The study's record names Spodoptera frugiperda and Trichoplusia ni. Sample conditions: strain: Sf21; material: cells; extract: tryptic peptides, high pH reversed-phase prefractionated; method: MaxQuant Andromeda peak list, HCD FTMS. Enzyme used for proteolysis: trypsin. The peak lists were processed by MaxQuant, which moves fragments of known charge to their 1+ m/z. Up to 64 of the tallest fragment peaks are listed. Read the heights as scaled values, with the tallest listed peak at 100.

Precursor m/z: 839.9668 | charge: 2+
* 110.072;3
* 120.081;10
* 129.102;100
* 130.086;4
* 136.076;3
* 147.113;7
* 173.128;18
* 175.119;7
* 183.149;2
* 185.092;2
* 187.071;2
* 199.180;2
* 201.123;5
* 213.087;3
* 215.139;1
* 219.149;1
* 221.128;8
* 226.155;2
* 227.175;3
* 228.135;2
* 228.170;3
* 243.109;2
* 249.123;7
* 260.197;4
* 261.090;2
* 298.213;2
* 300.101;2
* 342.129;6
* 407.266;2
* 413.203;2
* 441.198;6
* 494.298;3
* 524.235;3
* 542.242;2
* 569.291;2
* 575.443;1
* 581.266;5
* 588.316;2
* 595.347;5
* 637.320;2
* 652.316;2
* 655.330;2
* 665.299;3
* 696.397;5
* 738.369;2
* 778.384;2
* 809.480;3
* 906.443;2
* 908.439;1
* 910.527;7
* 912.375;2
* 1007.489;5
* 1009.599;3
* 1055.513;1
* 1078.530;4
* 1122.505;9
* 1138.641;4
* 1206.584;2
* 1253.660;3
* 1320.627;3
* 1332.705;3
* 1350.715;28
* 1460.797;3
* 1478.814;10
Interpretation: TVKPDEVTLTTSFLK (prob. 0.99)
Modified residues: none; Molecular formula: C76H127N17O25; Mass error: +0.1 ppm; Explained intensity: 67%; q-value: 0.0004; Source protein: Small ribosomal subunit protein mS29 (LOC118281813, A0A9R0DKL5); Position in protein: 258-272; Taxon: Spodoptera frugiperda
Assigned peaks: 147.113 y1 | 260.197 y2 | 407.266 y3 | 494.298 y4 | 595.347 y5 | 696.397 y6 | 809.480 y7 | 910.527 y8 | 1009.599 y9 | 1138.641 y10 | 1253.660 y11 | 1350.715 y12 | 1478.814 y13 | 201.123 b2 | 129.102 y1-H2O | 130.086 y1-NH3 | 1332.705 y12-H2O | 1460.797 y13-H2O | 173.128 a2 | 342.129 internal PDE | 441.198 internal PDEV | 655.330 internal PDEVTL | 120.081 Imm-F